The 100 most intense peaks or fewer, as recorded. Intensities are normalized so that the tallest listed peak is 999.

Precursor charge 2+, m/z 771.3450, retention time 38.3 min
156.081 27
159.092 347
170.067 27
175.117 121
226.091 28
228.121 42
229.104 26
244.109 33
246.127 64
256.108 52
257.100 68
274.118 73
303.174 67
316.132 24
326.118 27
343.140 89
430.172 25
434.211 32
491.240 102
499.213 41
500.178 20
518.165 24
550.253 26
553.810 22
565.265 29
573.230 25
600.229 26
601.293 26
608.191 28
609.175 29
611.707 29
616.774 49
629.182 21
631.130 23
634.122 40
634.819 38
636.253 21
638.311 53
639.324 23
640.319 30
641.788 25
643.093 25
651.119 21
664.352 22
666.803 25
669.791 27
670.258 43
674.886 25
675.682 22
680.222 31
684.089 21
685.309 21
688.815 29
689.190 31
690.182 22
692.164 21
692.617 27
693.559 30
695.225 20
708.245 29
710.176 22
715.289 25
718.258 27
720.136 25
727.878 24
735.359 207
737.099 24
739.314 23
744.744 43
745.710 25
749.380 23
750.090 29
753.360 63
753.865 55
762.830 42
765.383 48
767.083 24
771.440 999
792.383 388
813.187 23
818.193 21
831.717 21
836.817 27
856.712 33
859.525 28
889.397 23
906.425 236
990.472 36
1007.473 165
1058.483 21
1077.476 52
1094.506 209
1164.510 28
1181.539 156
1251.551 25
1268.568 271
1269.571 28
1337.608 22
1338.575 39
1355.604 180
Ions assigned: 159.092 imm W, 175.117 y1, 246.127 a2, 256.108 b2-H2O, 274.118 b2, 303.174 y2, 343.140 b3-H2O, 430.172 b4-H2O, 434.211 y3, 491.240 y4, 638.311 y5, 669.791 y13-NH3 2+, 735.359 y6, 762.830 prec-NH3 2+, 792.383 y7, 889.397 y8-NH3, 906.425 y8, 1007.473 y9, 1077.476 y10-NH3, 1094.506 y10, 1164.510 y11-NH3, 1181.539 y11, 1251.551 y12-NH3, 1268.568 y12, 1269.571 y12 iso1, 1337.608 y13-H2O, 1338.575 y13-NH3, 1355.604 y13
Peptide matches:
* WSSSSTNGPFGMQR (0.99)
Mods: none
Chemical formula: C65H96N20O22S
Precursor mass error: +1.7 ppm
Cleavages seen: 13 of 13
Protein match: AP2 domain transcription factor AP2XI-2 (AP2XI2, A0A125YJB8)
Taxon: Toxoplasma gondii
Stretches of unproven order: none

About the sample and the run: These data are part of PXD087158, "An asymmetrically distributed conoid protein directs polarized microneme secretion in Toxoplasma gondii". The material is from Toxoplasma gondii ME49. Recorded for this sample: extract: streptavidin enrichment of biotinylated proteins, in-gel tryptic digest. Protease used: trypsin.